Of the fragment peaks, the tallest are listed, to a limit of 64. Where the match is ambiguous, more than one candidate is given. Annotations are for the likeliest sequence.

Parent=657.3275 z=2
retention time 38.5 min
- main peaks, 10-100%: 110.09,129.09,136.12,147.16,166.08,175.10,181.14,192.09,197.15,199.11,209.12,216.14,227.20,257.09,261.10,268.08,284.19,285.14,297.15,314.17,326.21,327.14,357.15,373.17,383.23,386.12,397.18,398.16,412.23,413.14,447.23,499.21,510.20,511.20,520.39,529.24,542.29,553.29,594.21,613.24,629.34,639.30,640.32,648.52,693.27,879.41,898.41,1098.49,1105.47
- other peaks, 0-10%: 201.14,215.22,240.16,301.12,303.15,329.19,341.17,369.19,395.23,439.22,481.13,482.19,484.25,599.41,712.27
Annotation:
147.16 y1 +K
447.23 y4 +NGE
594.21 y5 +F
693.27 y6 +V
879.41 y8 +SV
1105.47 y10 +PE
553.29 y10(2+)
209.12 b2 +AH
129.09 y1-H2O
181.14 a2
648.52 precursor-H2O(2+)
110.09 H immonium
Top candidate: AHPESVVFNGEK
Est. probability: 99%
Modified residues: none
Calculated monoisotopic mass: 1312.6412 Da
Precursor error: -0.5 ppm
Bond coverage: 6 of 11

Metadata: The sample was prepared from Salmonella phage SPN3US. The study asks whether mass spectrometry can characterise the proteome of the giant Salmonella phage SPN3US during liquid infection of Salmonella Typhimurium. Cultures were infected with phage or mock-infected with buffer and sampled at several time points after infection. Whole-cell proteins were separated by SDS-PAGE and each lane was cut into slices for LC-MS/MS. For digestion, trypsin was used. Spectra from Orbitrap Fusion Lumos. Fragment tolerance: 0.5 m/z.